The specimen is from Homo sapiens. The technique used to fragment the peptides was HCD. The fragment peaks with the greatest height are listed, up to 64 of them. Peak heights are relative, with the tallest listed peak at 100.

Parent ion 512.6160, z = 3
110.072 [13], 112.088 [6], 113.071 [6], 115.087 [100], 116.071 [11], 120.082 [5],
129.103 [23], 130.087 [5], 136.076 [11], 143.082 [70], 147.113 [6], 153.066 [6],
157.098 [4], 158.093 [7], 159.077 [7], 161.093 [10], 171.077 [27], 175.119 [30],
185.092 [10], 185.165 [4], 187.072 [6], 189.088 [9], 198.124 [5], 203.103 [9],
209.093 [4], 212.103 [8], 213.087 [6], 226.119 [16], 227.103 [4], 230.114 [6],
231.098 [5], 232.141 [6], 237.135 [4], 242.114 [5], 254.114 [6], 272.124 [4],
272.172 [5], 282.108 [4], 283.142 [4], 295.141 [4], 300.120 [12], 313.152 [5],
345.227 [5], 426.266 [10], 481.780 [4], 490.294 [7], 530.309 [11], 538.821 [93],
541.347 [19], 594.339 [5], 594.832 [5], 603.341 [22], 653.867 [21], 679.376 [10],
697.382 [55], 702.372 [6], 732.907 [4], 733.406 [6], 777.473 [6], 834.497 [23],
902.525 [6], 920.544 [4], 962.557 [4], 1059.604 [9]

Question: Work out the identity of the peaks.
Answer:
175.119 → y1+ +R
232.141 → y2+ +G
345.227 → y3+ +L
541.347 → y5+ +PV
426.266 → y8++ +GPR
490.294 → y9++ +Q
538.821 → y10++ +P
603.341 → y11++ +E
653.867 → y12++ +T
697.382 → y13++ +S
732.907 → y14++ +A
143.082 → b2+ +AA
230.114 → b3+ +S
158.093 → y1-NH3+
777.473 → y7-NH3+
834.497 → y8-NH3+
962.557 → y9-NH3+
481.780 → y9-NH3++
1059.604 → y10-NH3+
530.309 → y10-NH3++
594.339 → y11-H2O++
594.832 → y11-NH3++
212.103 → b3-H2O+
313.152 → b4-H2O+
115.087 → a2+
159.077 → int AS
161.093 → int ST-CO
171.077 → int ST-H2O
189.088 → int ST
198.124 → int PQ-CO
203.103 → int TE-CO
209.093 → int EP-H2O
213.087 → int TE-H2O
226.119 → int PQ
227.103 → int EP
231.098 → int TE
283.142 → int PQG
112.088 → imm. R-NH3
733.406 → y14++ isotope

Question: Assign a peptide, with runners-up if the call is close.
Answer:
1. AASTEPQGPRPVLGR - 99%

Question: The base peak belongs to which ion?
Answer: That peak, m/z 115.087, is a2+: the first 2 residues (AA), charge 1+, minus CO.

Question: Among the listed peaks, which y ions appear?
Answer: y1, y2, y3, y5, y8, y9, y10, y11, y12, y13 and y14.

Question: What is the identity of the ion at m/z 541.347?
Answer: At m/z 541.347: y5+, corresponding to the last 5 residues (PVLGR), charge 1+.